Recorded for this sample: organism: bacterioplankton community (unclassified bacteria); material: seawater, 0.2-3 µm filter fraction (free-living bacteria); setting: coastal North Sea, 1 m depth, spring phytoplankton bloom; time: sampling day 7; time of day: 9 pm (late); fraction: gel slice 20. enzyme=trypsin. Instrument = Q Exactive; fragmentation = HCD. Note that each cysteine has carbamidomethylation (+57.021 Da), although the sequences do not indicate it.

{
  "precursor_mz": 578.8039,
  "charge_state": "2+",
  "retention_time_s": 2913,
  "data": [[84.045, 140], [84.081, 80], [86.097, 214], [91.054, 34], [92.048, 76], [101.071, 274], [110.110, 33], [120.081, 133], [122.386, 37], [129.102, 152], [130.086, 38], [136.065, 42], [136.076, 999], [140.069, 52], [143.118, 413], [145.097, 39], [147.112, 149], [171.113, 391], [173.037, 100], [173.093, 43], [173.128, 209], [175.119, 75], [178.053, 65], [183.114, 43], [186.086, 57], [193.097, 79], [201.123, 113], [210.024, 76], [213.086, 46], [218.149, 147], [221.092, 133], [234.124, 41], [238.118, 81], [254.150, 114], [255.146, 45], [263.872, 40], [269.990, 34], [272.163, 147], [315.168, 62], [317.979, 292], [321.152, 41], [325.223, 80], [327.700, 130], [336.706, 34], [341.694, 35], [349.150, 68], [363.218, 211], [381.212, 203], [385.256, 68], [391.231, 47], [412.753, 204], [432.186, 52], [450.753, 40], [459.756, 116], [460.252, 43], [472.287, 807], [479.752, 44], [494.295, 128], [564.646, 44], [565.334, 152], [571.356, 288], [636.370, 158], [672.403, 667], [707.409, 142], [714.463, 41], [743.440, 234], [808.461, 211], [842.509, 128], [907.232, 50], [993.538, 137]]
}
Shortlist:
#1 YGQTAAALYAK (99%)
PTMs: none
Chemical formula: C53H81N13O16
Monoisotopic mass: 1155.5924 Da
Precursor error: +0.7 ppm
Explained intensity: 41%
Backbone bonds with an ion: 10 of 10
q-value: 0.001
Observed mass: 1155.593 Da
Peptide ends: one end was not made by the enzyme
Order taken from the database: none
Peak assignments: 84.045 -> imm(Q-NH3), 84.081 -> imm(K-NH3), 86.097 -> imm(L/I), 101.071 -> imm(Q), 129.102 -> y1-H2O, 130.086 -> y1-NH3, 136.076 -> imm(Y), 147.112 -> y1, 193.097 -> a2, 201.123 -> y2-NH3, 218.149 -> y2, 221.092 -> b2, 315.168 -> TAAA internal, 321.152 -> a3, 349.150 -> b3, 381.212 -> y3, 432.186 -> b4-H2O, 459.756 -> y9-H2O²⁺, 460.252 -> y9-NH3²⁺, 494.295 -> y4, 565.334 -> y5, 636.370 -> y6, 707.409 -> y7, 808.461 -> y8, 993.538 -> y10